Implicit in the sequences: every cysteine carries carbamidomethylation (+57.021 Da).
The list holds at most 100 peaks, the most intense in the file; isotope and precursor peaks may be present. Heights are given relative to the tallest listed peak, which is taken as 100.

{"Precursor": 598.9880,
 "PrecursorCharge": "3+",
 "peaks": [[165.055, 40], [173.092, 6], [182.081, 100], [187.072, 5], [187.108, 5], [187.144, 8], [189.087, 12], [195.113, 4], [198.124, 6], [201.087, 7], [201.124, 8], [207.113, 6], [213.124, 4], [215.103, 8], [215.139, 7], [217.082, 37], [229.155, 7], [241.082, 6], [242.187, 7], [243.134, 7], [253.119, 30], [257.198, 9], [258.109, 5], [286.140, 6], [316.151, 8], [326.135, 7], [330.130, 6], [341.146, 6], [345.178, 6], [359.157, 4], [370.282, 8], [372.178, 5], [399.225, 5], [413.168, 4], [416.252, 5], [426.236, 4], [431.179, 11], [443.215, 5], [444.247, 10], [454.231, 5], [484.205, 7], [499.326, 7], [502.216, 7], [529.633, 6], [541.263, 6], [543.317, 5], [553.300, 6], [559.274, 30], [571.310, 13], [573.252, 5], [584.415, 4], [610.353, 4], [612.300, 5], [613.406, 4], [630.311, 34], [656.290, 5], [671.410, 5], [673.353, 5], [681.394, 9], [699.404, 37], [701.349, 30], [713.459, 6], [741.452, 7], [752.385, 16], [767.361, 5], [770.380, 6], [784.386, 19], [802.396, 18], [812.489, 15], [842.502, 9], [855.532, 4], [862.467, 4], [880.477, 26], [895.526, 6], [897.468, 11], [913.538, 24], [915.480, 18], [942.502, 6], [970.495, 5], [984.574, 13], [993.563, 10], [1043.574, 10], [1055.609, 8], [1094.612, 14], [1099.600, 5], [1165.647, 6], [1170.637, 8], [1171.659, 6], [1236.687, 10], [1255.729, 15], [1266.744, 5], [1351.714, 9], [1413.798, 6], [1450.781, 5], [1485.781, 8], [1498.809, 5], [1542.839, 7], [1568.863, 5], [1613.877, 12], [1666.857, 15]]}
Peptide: KSEVDAATIKKIEEAY
Match confidence: confident, 99%
PTMs: none | Elemental formula: C79H131N19O28 | Precursor error: +0.6 ppm | Backbone bonds with an ion: 12 of 15 | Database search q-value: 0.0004 | Termini: one end was not made by the enzyme | Order not fixed by the main ion series: S2-E3, K11-E13
Fragment ions:
* 173.092 = b3++
* 182.081 = y1+
* 187.072 = internal DA
* 187.108 = internal VD-CO
* 187.144 = internal TI-CO
* 189.087 = internal SE-CO
* 198.124 = b2-H2O+
* 201.087 = internal EA
* 215.103 = internal VD
* 215.139 = internal TI
* 217.082 = internal SE
* 242.187 = internal IK
* 243.134 = internal IE
* 253.119 = y2+
* 257.198 = internal KK
* 258.109 = internal DAA
* 286.140 = internal VDA
* 316.151 = internal SEV
* 330.130 = internal EEA
* 345.178 = b3+
* 359.157 = internal DAAT
* 370.282 = internal IKK
* 372.178 = internal IEE
* 416.252 = a4+
* 426.236 = b4-H2O+
* 431.179 = internal SEVD
* 443.215 = internal IEEA
* 444.247 = b4+
* 499.326 = internal KKIE
* 541.263 = b5-H2O+
* 559.274 = b5+
* 612.300 = b6-H2O+
* 630.311 = b6+
* 673.353 = a7+
* 701.349 = b7+
* 752.385 = y6+
* 784.386 = b8-H2O+
* 802.396 = b8+
* 862.467 = y7-H2O+
* 880.477 = y7+
* 897.468 = b9-H2O+
* 915.480 = b9+
* 993.563 = y8+
* 1043.574 = b10+
* 1094.612 = y9+
* 1165.647 = y10+
* 1236.687 = y11+
* 1266.744 = b12-H2O+
* 1351.714 = y12+
* 1413.798 = b13+
* 1450.781 = y13+
* 1542.839 = b14+
* 1613.877 = b15+
* 1666.857 = y15+

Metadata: Sample source (organism): Caenorhabditis elegans. Sample details: strain: syp-4::ha(ie29); gfp::cosa-1(meIs8); genotype: HA-tagged SYP-4, GFP-tagged COSA-1; material: meiotic nuclei from germline; time: young adult (48 hours after L1); medium: peptone-enriched nematode growth medium with E. coli OP50; treatment: bait: anti-HA antibody (SYP-4::HA); extract: anti-HA immunoprecipitation, in-gel digestion. Digested with chymotrypsin.